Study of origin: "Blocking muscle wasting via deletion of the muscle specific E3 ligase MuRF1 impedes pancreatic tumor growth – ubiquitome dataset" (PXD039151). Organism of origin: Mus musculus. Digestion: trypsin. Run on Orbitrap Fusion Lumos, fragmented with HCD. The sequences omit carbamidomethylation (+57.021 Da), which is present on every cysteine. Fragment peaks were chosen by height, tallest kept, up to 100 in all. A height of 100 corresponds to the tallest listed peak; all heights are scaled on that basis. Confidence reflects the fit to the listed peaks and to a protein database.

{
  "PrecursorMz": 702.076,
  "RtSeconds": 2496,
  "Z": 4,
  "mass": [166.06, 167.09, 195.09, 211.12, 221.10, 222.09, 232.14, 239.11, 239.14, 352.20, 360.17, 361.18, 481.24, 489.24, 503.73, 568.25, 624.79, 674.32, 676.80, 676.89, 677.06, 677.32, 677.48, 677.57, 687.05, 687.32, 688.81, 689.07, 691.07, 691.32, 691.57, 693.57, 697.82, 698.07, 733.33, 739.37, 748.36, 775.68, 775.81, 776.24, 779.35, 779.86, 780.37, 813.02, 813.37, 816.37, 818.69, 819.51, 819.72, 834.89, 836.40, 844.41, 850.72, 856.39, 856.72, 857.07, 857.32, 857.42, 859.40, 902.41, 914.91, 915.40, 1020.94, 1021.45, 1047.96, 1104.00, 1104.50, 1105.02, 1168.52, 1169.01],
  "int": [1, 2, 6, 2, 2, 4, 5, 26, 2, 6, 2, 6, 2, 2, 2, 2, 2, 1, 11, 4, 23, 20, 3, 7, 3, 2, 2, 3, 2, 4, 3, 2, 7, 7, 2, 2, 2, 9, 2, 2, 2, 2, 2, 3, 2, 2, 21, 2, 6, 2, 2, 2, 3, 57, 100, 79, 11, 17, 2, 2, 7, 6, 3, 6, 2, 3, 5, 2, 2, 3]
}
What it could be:
* THIEQRPDCSSFVIESAERSDEGR 99%
PTMs: only the fixed ones; Molecular formula: C114H181N37O44S; Calculated mass: 2804.2784 Da; Intensity explained: 51%; From protein: Myosin-binding protein C, fast-type (Mybpc2, Q5XKE0); Location: 587-610; Organism: Mus musculus; Neutral mass: 2804.275 Da; Order not shown by the fragments: T1-H2, Q5-R6, P7-D8, S10-F12, S16-E18, S20-D21, G23-R24
Assigned peaks:
232.14,y2
361.18,y3
360.17,y6++
503.73,y9++
568.25,y10++
624.79,y11++
674.32,y12++
834.89,y15++
914.91,y16++
1020.94,y18++
775.68,y20+++
818.69,y21+++
856.39,y22+++
239.11,b2
352.20,b3
481.24,b4
489.24,b8++
779.35,b13++
748.36,b19+++
902.41,y8-NH3
221.10,b2-H2O
211.12,a2
697.82,prec-NH3++++
698.07,prec-NH3++++ M+1
856.72,y22+++ M+1
1021.45,y18++ M+1